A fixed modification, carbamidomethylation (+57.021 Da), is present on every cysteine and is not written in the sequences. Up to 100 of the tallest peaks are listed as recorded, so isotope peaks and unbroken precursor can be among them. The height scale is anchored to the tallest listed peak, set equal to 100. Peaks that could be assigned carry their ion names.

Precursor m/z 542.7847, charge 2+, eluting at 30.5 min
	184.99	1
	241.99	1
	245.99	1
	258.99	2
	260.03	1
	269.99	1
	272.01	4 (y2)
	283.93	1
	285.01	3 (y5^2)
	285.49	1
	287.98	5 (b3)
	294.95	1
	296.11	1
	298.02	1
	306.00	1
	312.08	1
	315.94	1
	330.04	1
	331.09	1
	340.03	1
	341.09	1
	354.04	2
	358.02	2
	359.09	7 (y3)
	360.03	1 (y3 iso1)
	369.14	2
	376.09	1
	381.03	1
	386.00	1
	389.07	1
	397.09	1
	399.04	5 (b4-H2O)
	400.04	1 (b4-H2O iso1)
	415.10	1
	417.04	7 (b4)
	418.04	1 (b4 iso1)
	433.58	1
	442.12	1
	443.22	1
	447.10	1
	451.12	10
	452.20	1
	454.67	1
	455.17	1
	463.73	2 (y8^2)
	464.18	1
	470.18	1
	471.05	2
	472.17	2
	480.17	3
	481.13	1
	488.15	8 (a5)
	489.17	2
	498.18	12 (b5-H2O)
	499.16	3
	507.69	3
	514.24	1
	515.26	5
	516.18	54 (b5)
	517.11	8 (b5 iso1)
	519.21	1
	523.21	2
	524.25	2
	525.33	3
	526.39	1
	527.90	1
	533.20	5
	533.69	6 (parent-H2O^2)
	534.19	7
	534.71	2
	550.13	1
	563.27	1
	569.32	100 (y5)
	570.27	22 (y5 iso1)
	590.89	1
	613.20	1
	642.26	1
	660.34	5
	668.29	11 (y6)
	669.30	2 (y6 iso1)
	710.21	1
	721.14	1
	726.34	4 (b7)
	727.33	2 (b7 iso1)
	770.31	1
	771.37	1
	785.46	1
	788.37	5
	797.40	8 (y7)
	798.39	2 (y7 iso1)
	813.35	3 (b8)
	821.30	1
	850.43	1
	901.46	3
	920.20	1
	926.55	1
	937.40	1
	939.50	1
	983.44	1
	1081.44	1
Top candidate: TGEEVPISPR
Match confidence: 0.99
Modifications: none
Calculated mass: 1083.5560 Da
Mass error: -1.1 ppm
Matched intensity: 70%
Bond coverage: 6 of 9
Protein match: Integration host factor subunit alpha (ihfA, B5ZXV9)
Protein positions: 70-79
Observed mass: 1083.555 Da
Residues the ladder does not order: T1-G2, P6-I7, P9-R10

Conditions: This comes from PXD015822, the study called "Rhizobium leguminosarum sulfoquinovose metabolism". Sample species: Rhizobium cf. leguminosarum. Experimental condition: material: whole cell lysate; treatment: sulfoquinovose. Protease for the digest: trypsin. Spectra were acquired by CID fragmentation; the instrument was LTQ Orbitrap Elite. Fragment masses are of low resolution, good to about 0.5 m/z.